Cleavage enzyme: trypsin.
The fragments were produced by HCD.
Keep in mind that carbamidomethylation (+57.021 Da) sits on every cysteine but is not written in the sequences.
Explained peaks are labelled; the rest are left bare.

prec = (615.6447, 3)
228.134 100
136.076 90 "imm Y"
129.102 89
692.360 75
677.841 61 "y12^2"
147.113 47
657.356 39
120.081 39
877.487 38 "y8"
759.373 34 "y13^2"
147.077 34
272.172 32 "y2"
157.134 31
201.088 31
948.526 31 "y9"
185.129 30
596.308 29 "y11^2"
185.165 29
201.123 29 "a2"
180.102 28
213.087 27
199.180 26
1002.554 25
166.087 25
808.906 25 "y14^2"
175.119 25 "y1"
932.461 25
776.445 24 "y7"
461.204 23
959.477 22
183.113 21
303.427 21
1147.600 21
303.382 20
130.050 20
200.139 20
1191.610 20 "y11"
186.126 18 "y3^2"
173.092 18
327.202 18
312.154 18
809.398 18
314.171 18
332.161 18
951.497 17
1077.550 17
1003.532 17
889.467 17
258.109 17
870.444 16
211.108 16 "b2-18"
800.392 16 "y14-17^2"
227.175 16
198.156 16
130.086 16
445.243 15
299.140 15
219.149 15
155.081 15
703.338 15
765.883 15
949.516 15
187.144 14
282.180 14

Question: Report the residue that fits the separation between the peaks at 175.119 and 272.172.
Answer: They sit 97.053 apart, and that matches proline (P) (residue mass 97.053).

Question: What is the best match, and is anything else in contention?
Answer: {"IDVYYNEATGGKYVPR": "99%"}

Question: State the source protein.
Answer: Tubulin beta chain (tubb4, A0A2B4RZN2), residues 47 to 62.

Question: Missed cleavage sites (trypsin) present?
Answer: 1; cleavage was missed after K12.